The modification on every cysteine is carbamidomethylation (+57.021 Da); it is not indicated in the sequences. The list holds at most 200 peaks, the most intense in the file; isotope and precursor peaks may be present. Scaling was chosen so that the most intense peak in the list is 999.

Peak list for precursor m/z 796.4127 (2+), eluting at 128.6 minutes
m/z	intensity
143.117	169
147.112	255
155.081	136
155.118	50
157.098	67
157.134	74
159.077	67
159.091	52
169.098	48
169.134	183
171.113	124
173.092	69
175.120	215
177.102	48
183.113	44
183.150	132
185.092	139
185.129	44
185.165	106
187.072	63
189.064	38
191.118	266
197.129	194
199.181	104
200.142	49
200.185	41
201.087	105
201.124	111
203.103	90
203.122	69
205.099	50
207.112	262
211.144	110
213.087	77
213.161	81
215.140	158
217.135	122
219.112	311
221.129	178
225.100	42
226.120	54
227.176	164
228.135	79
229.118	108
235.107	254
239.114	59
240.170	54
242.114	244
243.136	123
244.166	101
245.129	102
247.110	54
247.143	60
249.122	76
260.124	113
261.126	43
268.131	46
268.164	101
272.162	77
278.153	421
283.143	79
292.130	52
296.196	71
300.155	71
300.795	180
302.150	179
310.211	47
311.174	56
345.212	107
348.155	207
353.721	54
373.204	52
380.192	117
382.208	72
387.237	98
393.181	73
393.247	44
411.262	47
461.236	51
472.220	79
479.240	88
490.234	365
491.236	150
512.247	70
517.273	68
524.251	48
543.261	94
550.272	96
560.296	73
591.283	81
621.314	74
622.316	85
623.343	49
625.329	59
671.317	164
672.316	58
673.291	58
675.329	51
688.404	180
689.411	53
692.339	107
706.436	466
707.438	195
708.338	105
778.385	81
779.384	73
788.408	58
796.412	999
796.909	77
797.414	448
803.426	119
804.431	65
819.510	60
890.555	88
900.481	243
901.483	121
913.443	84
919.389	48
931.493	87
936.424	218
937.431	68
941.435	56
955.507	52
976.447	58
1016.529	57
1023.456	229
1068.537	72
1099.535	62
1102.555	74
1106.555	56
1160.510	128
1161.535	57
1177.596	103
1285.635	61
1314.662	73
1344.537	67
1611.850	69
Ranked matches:
1. FPGINYPVLTPN(deam)MK (99%)
Mods: deamidation on N12
Elemental formula: C75H114N16O20S
Calculated mass: 1590.8116 Da
Error: -0.5 ppm
Bond coverage: 10 of 13
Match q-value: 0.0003
Protein: Hydroxymethylglutaryl-CoA lyase, mitochondrial (Hmgcl, P97519)
Protein positions: 98-111
Residues whose order the peaks leave open: F1-P2, N5-Y6, V8-L9
Peak assignments: 147.112 = y1, 217.135 = a2, 245.129 = b2, 278.153 = y2, 302.150 = b3, 393.181 = y3, 472.220 = y4-H2O, 490.234 = y4, 491.236 = y4 M+1, 512.247 = b5-NH3, 591.283 = y5, 692.339 = b6, 796.412 = precursor++, 796.909 = precursor++ M+1, 803.426 = y7, 804.431 = y7 M+1, 900.481 = y8, 901.483 = y8 M+1, 1177.596 = y10, 1314.662 = b12

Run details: The sample material stems from Rattus norvegicus. Recorded for this sample: strain: Sprague-Dawley; material: liver; treatment: none (standard diet alone); dose: 0 mg/kg body weight; medium: standard diet; time: 12 weeks. The protein sample was treated with trypsin for digestion. Which instrument and fragmentation? Q Exactive and HCD.